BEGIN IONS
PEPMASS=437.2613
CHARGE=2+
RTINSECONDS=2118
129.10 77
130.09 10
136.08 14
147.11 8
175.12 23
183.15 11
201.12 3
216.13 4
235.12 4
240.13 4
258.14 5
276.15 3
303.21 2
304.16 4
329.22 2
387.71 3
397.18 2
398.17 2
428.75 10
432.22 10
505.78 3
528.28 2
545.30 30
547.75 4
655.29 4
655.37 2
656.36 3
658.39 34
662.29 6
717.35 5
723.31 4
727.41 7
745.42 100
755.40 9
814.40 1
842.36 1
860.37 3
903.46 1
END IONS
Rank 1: KSILQER, 99%
PTMs: none | Error: +0.1 ppm | Explained intensity: 54% | Bonds covered: 6 of 6 | Source protein: X-ray repair cross-complementing protein 5 (XRCC5, P13010) | Residues: 265-271 | Organism: Homo sapiens | Measured neutral mass: 872.508 Da | Cleavage: one end was not made by the enzyme | Order not shown by the fragments: none
Fragment assignments: 175.12 (y1), 201.12 (internal SI), 216.13 (b2), 304.16 (y2), 329.22 (b3), 428.75 (precursor-NH3++), 432.22 (y3), 528.28 (y4-NH3), 545.30 (y4), 658.39 (y5), 727.41 (y6-H2O), 745.42 (y6)

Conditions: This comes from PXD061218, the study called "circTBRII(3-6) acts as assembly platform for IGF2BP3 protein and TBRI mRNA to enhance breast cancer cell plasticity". This one is from Homo sapiens. Sample details: strain: MDA-MB-231; material: cell lysate; extract: RNA pull-down with biotinylated antisense probe, on-bead tryptic digest. enzyme=trypsin. Spectra were acquired by HCD fragmentation; the instrument was Orbitrap Exploris 480.